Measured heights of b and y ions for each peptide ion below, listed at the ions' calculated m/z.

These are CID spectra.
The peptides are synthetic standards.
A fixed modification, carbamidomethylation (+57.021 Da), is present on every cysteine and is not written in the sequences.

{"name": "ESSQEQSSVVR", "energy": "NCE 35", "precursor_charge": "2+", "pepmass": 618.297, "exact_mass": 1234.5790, "mz": [175.119,217.082,274.164,274.187,304.114,338.193,373.256,432.173,460.288,466.743,510.259,547.320,553.775,561.215,675.378,689.274,776.306,804.421,863.338,932.480,962.406,1019.512,1061.475,1106.544], "h": [8,2,54,54,2,1,54,9,67,9,35,100,7,14,79,10,6,59,8,9,9,11,13,1], "ann": ["y1","b2","y5(2+)","y2","b3","y6(2+)","y3","b4","y4","y8(2+)","y9(2+)","y5","y10(2+)","b5","y6","b6","b7","y7","b8","y8","b9","y9","b10","y10"]}

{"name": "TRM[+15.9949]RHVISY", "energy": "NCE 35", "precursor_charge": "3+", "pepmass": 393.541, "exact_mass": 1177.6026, "mz": [182.081,203.099,258.156,269.113,281.150,349.679,382.197,387.716,399.214,455.756,461.234,481.266,499.272,539.285,561.293,618.325,698.352,797.420], "h": [23,1,1,29,1,7,13,46,2,100,1,2,64,1,8,1,1,1], "ann": ["y1","b3(2+)","b2","y2","b4(2+)","b5(2+)","y3","y6(2+)","b6(2+)","b7(2+)","y7(2+)","y4","b8(2+)","y8(2+)","b4","y5","b5","b6"]}

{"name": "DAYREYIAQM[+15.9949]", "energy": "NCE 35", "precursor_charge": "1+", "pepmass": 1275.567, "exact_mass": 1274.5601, "mz": [365.149,478.233,506.236,635.278,641.296,770.339,798.342,911.426,926.440,982.463,1089.503,1110.521,1160.541], "h": [1,2,7,9,1,13,5,9,1,12,6,76,100], "ann": ["y3","y4","b4","b5","y5","y6","b6","b7","y7","b8","y8","b9","y9"]}

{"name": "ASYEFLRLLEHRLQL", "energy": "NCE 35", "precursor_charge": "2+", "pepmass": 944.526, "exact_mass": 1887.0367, "mz": [322.140,373.245,434.222,451.182,511.311,529.346,547.306,589.362,598.251,645.904,666.405,680.356,711.335,719.438,758.407,783.959,795.447,814.949,865.491,867.436,878.978,908.531,980.520,1021.615,1093.604,1177.716,1222.647,1290.800,1359.706,1515.807,1566.911], "h": [1,2,1,2,1,6,1,4,3,5,92,5,4,30,20,3,22,13,12,13,59,26,4,18,18,2,100,1,8,1,1], "ann": ["b3","y3","b7(2+)","b4","y8(2+)","y4","b9(2+)","y9(2+)","b5","y10(2+)","y5","b11(2+)","b6","y11(2+)","b12(2+)","y12(2+)","y6","b13(2+)","y13(2+)","b7","b14(2+)","y7","b8","y8","b9","y9","b10","y10","b11","b12","y12"]}

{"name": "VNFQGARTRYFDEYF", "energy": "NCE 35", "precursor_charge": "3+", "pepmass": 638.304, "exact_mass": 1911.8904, "mz": [214.119,329.150,361.187,387.206,458.192,489.246,515.781,520.230,546.267,570.753,573.219,597.312,648.804,670.847,684.323,712.833,720.288,728.360,773.405,776.863,792.881,850.397,874.413,874.453,883.351,907.418,1039.452,1140.500,1193.617], "h": [1,3,1,1,1,1,1,1,1,1,1,1,1,4,1,1,1,4,1,2,35,13,100,100,1,3,1,1,1], "ann": ["b2","y2","b3","b7(2+)","y3","b4","b9(2+)","y7(2+)","b5","y8(2+)","y4","b10(2+)","y9(2+)","b11(2+)","y10(2+)","y11(2+)","y5","b12(2+)","b7","y12(2+)","b13(2+)","y13(2+)","b14(2+)","b8","y6","y14(2+)","y7","y8","b10"]}

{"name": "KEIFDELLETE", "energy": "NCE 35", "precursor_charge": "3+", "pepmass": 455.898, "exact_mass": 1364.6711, "mz": [148.060,186.118,249.108,258.145,317.166,371.229,378.151,381.687,438.229,491.235,494.771,518.297,559.292,604.319,609.816,633.324,733.361,762.367,848.388,1237.583], "h": [20,1,1,3,2,13,39,26,43,1,2,2,2,6,100,8,1,4,1,1], "ann": ["y1","b3(2+)","y2","b2","b5(2+)","b3","y3","b6(2+)","b7(2+)","y4","b8(2+)","b4","b9(2+)","y5","b10(2+)","b5","y6","b6","y7","y10"]}